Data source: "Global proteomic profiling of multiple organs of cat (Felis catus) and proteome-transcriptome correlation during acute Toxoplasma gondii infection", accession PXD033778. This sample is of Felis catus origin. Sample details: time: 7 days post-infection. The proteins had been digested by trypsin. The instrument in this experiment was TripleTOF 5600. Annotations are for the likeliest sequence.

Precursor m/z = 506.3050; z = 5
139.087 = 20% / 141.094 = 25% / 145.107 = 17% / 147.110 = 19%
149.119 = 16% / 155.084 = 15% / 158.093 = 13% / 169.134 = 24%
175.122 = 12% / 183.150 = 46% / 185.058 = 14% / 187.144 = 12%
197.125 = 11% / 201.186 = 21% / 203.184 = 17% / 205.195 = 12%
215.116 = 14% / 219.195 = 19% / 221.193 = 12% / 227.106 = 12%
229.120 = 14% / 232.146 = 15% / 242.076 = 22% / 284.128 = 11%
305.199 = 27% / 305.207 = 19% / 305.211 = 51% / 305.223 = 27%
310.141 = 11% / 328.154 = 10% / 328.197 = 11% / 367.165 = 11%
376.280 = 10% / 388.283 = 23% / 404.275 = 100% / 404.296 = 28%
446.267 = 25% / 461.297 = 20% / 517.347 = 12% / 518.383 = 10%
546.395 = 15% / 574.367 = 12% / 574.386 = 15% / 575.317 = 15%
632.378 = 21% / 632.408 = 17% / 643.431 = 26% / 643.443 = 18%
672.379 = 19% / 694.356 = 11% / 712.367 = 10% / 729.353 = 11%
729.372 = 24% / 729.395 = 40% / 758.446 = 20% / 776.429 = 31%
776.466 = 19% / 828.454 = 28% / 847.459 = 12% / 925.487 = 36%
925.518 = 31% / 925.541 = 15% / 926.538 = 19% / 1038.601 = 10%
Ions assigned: 404.275 [b(1)] | 729.395 [y(7)] | 925.518 [y(9)] | 828.454 [y(8)] | 446.267 [y(4)] | 758.446 [b(5)-H2O] | 776.466 [b(5)] | 672.379 [y(6)] | 926.538 [b(7)-H2O] | 632.408 [b(3)] | 575.317 [y(5)] | 232.146 [y(2)] | 215.116 [y(2)-NH3] | 158.093 [y(1)-NH3] | 175.122 [y(1)] | 310.141 [int. PET-H2O] | 328.197 [y(3)-NH3] | 284.128 [int. GPE] | 1038.601 [y(10)] | 376.280 [a(1)] | 712.367 [y(7)-NH3] | 328.154 [int. PET]
Peptide call: (+304.21)-VLDSGAPIK(+304.21)IPVGPETLGR (0.99)
Mods: an iTRAQ 8-plex tag on the N-terminus and an iTRAQ 8-plex tag on K9; Chemical formula: C100[13C]14H195N29[15N]2O32; Theoretical neutral mass: 2526.4995 Da; Share of listed intensity explained: 36%; Cleavages seen: 12 of 18; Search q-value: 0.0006; Precursor neutral mass: 2526.489 Da; Order not fixed by the main ion series: L2-D3, S4-G5, A6-K9, T16-L17